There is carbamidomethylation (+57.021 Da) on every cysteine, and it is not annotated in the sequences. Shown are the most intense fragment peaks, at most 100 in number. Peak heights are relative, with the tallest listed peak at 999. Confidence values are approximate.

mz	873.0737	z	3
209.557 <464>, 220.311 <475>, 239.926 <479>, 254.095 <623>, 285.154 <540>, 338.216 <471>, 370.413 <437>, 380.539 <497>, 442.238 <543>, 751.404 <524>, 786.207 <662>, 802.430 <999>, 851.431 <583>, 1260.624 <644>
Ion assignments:
802.43,y_7
1260.62,y_11
285.15,b_3 +NGL
Peptide call: NGLDSAYSTYTSPWGTNPSQETIK
P(correct): 60%

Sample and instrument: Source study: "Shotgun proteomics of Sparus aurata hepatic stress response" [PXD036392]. Species: Sparus aurata. Experimental condition: material: liver; trial: overcrowding; time: 54 days. The enzyme used for digestion was trypsin. These spectra were measured on Q Exactive.